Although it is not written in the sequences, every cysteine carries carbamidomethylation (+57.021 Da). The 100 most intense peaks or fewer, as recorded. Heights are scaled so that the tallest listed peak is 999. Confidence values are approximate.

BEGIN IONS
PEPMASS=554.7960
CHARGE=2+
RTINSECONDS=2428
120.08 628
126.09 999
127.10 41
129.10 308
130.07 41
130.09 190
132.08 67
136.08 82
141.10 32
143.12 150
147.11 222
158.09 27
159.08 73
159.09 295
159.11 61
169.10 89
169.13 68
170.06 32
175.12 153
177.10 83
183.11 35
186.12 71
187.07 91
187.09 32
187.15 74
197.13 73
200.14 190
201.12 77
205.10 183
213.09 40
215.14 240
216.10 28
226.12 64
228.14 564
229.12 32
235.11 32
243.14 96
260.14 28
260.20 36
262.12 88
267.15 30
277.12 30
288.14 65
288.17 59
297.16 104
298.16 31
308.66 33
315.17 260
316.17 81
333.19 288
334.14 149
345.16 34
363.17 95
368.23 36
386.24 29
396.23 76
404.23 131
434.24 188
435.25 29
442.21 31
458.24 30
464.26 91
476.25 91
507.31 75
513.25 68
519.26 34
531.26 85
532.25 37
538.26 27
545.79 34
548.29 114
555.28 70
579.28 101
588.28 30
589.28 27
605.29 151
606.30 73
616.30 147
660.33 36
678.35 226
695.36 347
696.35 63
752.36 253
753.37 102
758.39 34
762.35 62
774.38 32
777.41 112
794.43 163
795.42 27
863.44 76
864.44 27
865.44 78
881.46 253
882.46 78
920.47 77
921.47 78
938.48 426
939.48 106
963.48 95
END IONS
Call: [Acetyl]-KGSVFNTWK
Chance of being right: 65%
Also possible: K[Acetyl]GSVFNTWK, probability 35%
Source protein: Pleckstrin (PLEK, P08567)
Position in protein: 14-22
Taxon: Homo sapiens
Peak annotations (best match):
120.08,F immonium
129.10,y1-18
130.09,y1-17
143.12,a1
147.11,y1
159.09,W immonium
200.14,a2
216.10,NT internal
228.14,b2
260.14,TW-28 internal
262.12,FN internal
288.14,TW internal
297.16,b3-18
298.16,b3-18 iso1
315.17,b3
316.17,b3 iso1
333.19,y2
345.16,FNT-18 internal
363.17,FNT internal
396.23,b4-18
434.24,y3
435.25,y3 iso1
531.26,y4-17
545.79,precursor-18^2+
548.29,y4
695.36,y5
758.39,b7-18
794.43,y6
863.44,y7-18
864.44,y7-18 iso1
881.46,y7
882.46,y7 iso1
920.47,y8-18
921.47,y8-18 iso1
938.48,y8
939.48,y8 iso1

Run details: Sampled organism(s): Homo sapiens. Proteolytic enzyme: trypsin. Fragmentation: HCD.